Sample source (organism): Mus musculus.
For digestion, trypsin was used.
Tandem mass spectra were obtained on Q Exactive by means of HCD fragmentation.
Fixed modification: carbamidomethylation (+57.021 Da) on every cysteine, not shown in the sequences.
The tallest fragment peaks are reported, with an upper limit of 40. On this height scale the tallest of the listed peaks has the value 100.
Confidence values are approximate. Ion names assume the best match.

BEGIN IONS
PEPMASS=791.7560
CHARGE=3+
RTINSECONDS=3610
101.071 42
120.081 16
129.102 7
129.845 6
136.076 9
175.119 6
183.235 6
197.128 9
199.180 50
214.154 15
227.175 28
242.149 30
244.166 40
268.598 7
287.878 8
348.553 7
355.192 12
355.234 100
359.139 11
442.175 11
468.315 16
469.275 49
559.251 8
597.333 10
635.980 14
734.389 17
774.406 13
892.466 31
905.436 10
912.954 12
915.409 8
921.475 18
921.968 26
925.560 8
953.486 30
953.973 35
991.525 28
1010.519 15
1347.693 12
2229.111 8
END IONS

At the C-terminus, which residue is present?
K, that is, lysine.

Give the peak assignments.
244.166: y2 +PK, 469.275: y4 +PQ, 597.333: y5 +Q, 734.389: y6 +H, 892.466: y8 +SA, 991.525: y9 +V, 1347.693: y12 +ENI, 774.406: y14²⁺ +TV, 953.486: y17²⁺ +PNM(+15.99), 227.175: b2 +LL, 355.234: b3 +Q, 468.315: b4 +L, 129.102: y1-H2O, 355.192: y3-NH3, 921.475: y17-CH4SO²⁺, 199.180: a2, 214.154: internal-LQ-CO, 242.149: internal-LQ, 359.139: internal-PNM(+15.99), 559.251: internal-PNM(+15.99)TV, 101.071: imm. Q, 921.968: y17-CH4SO²⁺ iso1

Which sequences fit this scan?
LLQLPNM(+15.99)TVENIVSAHQPQPK
How sure: 99%

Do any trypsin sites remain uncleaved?
Zero.

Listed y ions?
y2, y4, y5, y6, y8, y9, y12, y14 and y17.

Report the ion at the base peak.
Peak m/z 355.234 -> b3: the first 3 residues (LLQ), charge 1+.